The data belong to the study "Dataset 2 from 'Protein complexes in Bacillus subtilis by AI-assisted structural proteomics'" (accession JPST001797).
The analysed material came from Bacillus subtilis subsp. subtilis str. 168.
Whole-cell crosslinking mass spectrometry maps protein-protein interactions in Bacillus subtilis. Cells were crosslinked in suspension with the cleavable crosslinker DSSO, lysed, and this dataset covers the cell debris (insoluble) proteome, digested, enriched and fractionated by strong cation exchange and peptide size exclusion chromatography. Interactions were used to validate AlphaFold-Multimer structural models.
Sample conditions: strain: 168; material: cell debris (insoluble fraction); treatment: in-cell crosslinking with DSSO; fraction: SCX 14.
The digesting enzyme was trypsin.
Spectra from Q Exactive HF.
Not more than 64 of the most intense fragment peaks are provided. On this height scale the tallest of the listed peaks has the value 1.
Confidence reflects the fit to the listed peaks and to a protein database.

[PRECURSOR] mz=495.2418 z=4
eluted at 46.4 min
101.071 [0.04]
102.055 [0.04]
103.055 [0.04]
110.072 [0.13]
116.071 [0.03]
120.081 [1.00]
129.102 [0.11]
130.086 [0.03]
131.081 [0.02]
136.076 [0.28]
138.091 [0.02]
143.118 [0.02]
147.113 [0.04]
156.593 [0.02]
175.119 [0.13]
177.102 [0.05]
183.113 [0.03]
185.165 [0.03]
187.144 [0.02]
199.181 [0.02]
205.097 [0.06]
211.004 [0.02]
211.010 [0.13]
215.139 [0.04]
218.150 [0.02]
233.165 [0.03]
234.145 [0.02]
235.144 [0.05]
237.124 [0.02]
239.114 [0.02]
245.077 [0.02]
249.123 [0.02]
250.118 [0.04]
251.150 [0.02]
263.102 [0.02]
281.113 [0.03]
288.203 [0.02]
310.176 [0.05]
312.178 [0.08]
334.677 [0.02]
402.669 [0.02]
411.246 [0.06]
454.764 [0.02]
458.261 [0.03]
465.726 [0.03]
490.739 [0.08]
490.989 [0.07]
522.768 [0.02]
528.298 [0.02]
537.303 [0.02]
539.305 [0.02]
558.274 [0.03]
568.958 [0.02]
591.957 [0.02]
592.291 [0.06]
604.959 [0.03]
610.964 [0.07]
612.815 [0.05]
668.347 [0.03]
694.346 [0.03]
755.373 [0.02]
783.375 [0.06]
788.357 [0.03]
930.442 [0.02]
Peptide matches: {"FGTYSHELLFDEQVHR": 0.99}
Modified residues: none
Elemental formula: C90H128N24O27
Calculated mass: 1976.9381 Da
Mass error: +0.0 ppm
Explained intensity: 65%
Backbone bonds with an ion: 11 of 15
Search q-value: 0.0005
Source protein: Uncharacterized protein YfjC (yfjC, O31556)
Taxon: Bacillus subtilis
Observed mass: 1976.938 Da
Labelled peaks: 101.071 -> imm. Q, 102.055 -> imm. E, 110.072 -> imm. H, 120.081 -> imm. F, 136.076 -> imm. Y, 156.593 -> y2++, 175.119 -> y1+, 177.102 -> a2+, 205.097 -> b2+, 245.077 -> int DE, 263.102 -> int FD, 312.178 -> y2+, 334.677 -> y5++, 402.669 -> b7-H2O++, 411.246 -> y3+, 465.726 -> y7++, 490.739 -> precursor-H2O++++, 490.989 -> precursor-NH3++++, 539.305 -> y4+, 558.274 -> y13+++, 591.957 -> y14+++, 610.964 -> y15+++, 668.347 -> y5+, 755.373 -> y12++, 783.375 -> y6+, 930.442 -> y7+